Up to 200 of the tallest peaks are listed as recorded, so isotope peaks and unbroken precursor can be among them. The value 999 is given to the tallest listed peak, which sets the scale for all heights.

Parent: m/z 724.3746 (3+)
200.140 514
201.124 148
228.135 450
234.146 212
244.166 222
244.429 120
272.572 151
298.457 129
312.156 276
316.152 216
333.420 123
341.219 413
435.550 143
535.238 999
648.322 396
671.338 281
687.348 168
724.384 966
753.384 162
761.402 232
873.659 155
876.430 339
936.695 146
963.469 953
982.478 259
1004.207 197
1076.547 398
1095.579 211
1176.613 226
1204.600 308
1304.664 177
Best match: NLISNEPVDLLSDLLGEDSK (very strong, 99%)
Modifications: none
Formula: C93H155N23O36
Precursor mass error: +0.7 ppm
Intensity explained: 67%
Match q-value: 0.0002
Protein: AP-1 complex subunit gamma-1 (APL4, Q12028)
Location: 647-666
Species: Saccharomyces cerevisiae
Order not shown by the fragments: N1-L2, S4-E6, P7-V8, G16-D18, S19-K20
Fragment annotation: a(2) = 200.140; internal IS = 201.124; b(2) = 228.135; y(2) = 234.146; internal PVD = 312.156; y(6)-NH3^2 = 316.152; b(3) = 341.219; y(5) = 535.238; y(6) = 648.322; b(6) = 671.338; y(7) = 761.402; y(8) = 876.430; y(9) = 963.469; b(9) = 982.478; y(10) = 1076.547; b(10) = 1095.579; y(12) = 1304.664

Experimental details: The origin of the sample is Saccharomyces cerevisiae. Sample details: material: affinity pull-down eluate. Proteins were proteolysed with trypsin. Acquisition instrument: Orbitrap Fusion Lumos. These are deconvoluted peaks, so an ion of higher charge, the precursor included, can appear at its 1+ m/z.